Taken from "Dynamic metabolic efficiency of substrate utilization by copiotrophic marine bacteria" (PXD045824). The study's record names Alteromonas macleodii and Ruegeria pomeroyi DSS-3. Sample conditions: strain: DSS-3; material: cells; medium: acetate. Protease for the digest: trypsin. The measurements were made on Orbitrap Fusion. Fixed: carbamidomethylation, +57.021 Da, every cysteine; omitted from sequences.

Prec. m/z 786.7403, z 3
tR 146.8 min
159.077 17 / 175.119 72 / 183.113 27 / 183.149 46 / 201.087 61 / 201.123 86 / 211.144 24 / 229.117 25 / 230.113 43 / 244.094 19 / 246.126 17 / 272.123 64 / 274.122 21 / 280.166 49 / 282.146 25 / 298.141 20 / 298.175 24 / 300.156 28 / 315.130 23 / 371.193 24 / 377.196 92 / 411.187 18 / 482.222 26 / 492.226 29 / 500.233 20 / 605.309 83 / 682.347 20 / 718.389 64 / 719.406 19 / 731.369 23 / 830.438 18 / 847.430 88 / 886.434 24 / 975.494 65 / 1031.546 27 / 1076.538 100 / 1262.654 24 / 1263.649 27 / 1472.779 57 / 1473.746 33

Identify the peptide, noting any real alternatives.
  EVAEAICLPLSVTQELIDMAR	0.99

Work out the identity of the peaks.
175.12 [y1]; 377.20 [y3]; 492.23 [y4]; 605.31 [y5]; 718.39 [y6]; 847.43 [y7]; 975.49 [y8]; 1076.54 [y9]; 1262.65 [y11]; 1472.78 [y13]; 229.12 [b2]; 300.16 [b3]; 500.23 [b5]; 886.43 [b8]; 282.15 [b3-H2O]; 411.19 [b4-H2O]; 482.22 [b5-H2O]; 201.12 [a2]; 183.15 [internal-LP-CO]; 201.09 [internal-AE]; 211.14 [internal-LP]; 230.11 [internal-TQ]; 246.13 [internal-IC-CO]; 272.12 [internal-AEA]; 274.12 [internal-IC]; 280.17 [internal-PLS-H2O]; 298.18 [internal-PLS]; 371.19 [internal-QEL]; 1263.65 [y11 M+1]

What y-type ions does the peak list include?
y1, y3, y4, y5, y6, y7, y8, y9, y11 and y13.